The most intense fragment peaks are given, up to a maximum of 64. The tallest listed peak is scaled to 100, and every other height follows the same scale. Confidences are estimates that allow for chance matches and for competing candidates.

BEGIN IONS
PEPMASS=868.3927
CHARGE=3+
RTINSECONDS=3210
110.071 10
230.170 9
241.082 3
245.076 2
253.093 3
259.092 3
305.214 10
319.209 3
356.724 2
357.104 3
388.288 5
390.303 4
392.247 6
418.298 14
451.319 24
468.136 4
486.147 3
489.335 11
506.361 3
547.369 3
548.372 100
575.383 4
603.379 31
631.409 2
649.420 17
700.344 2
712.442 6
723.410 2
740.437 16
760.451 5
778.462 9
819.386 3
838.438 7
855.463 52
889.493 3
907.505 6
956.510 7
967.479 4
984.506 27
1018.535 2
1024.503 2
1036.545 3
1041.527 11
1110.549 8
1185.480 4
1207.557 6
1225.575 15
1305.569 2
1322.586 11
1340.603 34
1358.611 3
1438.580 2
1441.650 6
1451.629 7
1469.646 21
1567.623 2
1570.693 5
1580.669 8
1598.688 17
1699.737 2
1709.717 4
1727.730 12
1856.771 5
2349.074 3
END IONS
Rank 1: [+304.2071]-LANHDEGS[+79.9663]DDEEEETPK[+304.2071]
Certainty: 0.99
Chemical formula: C92[13C]14H166N23[15N]4O46P
Intensity explained: 83%
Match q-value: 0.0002
Source protein: Coiled-coil and C2 domain-containing protein 1A (Cc2d1a, Q8K1A6)
Position in protein: 428-444
Species: Mus musculus
Order taken from the database: S8-D10
Peaks accounted for:
ion	m/z
y2	548.372
b5	855.463
b10-H3PO4	1340.603
b3	603.379
b6	984.506
y1	451.319
b11-H3PO4	1469.646
y3	649.420
b12-H3PO4	1598.688
b4	740.437
b9-H3PO4	1225.575
b1	418.298
b13-H3PO4	1727.730
b2	489.335
b7	1041.527
tag ion	305.214
Imm-H	110.071
y4	778.462
b8-H3PO4	1110.549
b5-NH3	838.438
a6	956.510
a4	712.442
y5	907.505
b14-H3PO4	1856.771
y4-H2O	760.451
a3	575.383
a1	390.303
b6-NH3	967.479
y5-H2O	889.493
y6	1036.545
internal-EE-H2O	241.082
internal-HD	253.093
internal-EE	259.092
y6-H2O	1018.535
b7-NH3	1024.503
internal-DE	245.076
b11	1567.623
b10	1438.580
y3-H2O	631.409
b4-NH3	723.410

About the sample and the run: The sample was obtained from Mus musculus. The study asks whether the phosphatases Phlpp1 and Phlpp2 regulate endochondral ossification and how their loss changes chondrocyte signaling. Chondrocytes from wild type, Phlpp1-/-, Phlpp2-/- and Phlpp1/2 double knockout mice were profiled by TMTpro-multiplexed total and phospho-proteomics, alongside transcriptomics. The sample: material: chondrocytes; extract: phosphopeptide enriched (Fe-NTA); fraction: 09. Proteins were digested with trypsin. MS instrument: Orbitrap Fusion Lumos.